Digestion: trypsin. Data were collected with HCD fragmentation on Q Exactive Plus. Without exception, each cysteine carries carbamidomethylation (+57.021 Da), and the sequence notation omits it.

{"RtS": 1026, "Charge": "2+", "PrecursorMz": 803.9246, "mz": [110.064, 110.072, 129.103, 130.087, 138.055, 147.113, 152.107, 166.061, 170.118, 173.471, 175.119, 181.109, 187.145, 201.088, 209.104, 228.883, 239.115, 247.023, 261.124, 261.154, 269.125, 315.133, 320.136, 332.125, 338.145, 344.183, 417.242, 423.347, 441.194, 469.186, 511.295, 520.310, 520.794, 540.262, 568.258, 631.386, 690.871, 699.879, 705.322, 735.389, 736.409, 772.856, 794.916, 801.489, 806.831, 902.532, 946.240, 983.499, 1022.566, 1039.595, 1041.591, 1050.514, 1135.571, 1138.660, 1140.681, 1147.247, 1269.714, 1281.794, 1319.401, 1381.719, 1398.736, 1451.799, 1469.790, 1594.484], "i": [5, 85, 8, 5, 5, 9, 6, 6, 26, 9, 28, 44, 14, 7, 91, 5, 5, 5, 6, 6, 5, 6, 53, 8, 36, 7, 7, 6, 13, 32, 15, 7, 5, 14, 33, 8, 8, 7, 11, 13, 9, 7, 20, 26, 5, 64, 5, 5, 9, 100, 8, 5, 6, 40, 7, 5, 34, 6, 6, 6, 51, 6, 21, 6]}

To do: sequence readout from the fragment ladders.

Precursor m/z 803.9246 at 2+ works out to 1605.835 Da neutral mass.

y series, read from the C-terminus, starting from water plus a proton (19.018):
y1 175.119: +156.101 = R
y3 417.242: +242.123 = possibly E + L/I, or K + N (order not shown)
y? 631.386: +214.144 = possibly L/I + T (order not shown)
y? 801.489: +170.103 = possibly A + V, or G + L/I (order not shown)
y? 902.532: +101.043 = T
y? 1039.595: +137.063 = H
y? 1138.660: +99.065 = V
y? 1269.714: +131.054 = M
y? 1469.790: +200.076 = possibly A + E (order not shown)
Delta mass, final y ion to intact peptide (MH+): 137.05 = H

b series (read from the N-terminus; start 1.007, a proton):
b2 209.104: +208.097 = possibly A + H (order not shown)
b3 338.145: +129.041 = E
b4 469.186: +131.041 = M
b5 568.258: +99.072 = V
b6 705.322: +137.064 = H

The complement of y 1469.790 lies 71.04 from b 209.104: A

These steps get as far as HAEMVHT<170.103><214.144><242.123>R, leaving the gaps open.

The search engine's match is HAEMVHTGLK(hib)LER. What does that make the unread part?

The gap of 170.103 is GL, calculated 170.106.
The gap of 214.144 is K(hib), calculated 214.132.
The gap of 242.123 is LE, calculated 242.127.
Peptide mass: 1605.830 Da (calculated).

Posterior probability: 90%
Fragment assignments: y1 at 175.119 | y3 at 417.242 | y4 at 631.386 | y6 at 801.489 | y7 at 902.532 | y8 at 1039.595 | y9 at 1138.660 | y10 at 1269.714 | y11 at 1398.736 | y11++ at 699.879 | y12 at 1469.790 | y12++ at 735.389 | b2 at 209.104 | b3 at 338.145 | b4 at 469.186 | b5 at 568.258 | b6 at 705.322 | y8-NH3 at 1022.566 | y8-H2O++ at 511.295 | y11-NH3 at 1381.719 | y11-H2O++ at 690.871 | b3-H2O at 320.136 | a2 at 181.109 | a4 at 441.194 | a5 at 540.262 | p-H2O++ at 794.916 | internal AE at 201.088 | internal HT at 239.115 | immonium H at 110.072